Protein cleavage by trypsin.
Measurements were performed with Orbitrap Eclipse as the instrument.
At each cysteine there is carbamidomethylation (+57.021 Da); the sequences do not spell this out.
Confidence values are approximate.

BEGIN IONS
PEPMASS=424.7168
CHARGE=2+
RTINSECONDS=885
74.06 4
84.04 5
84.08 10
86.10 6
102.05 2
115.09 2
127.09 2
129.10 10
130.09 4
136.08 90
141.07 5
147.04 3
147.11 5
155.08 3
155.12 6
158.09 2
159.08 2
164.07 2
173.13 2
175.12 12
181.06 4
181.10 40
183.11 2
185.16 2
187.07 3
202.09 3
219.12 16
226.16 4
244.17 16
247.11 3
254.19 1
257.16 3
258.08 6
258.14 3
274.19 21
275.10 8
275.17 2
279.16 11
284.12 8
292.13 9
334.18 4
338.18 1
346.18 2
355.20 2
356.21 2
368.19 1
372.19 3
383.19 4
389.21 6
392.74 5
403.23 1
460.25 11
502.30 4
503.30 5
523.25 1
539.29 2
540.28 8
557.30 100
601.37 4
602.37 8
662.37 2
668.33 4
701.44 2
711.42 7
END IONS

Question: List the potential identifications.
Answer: YQPGEVR, 0.99

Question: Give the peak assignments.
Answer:
175.12: y(1)
274.19: y(2)
403.23: y(3)
460.25: y(4)
557.30: y(5)
279.16: y(5)(2+)
292.13: b(2)
158.09: y(1)-NH3
257.16: y(2)-NH3
539.29: y(5)-H2O
540.28: y(5)-NH3
668.33: y(6)-NH3
334.18: y(6)-H2O(2+)
275.10: b(2)-NH3
127.09: internal-PG-CO
155.08: internal-PG
159.08: internal-GE-CO
187.07: internal-GE
284.12: internal-PGE
383.19: internal-PGEV
84.04: imm. E-H2O
102.05: imm. E
136.08: imm. Y
Apparently also in the isolation window: M[+15.9949]VVINQK (2+), giving y(1) 147.11, b(2) 247.11, y(2) 275.17, b(3) 346.18, y(3) 389.21, y(4) 502.30, y(5) 601.37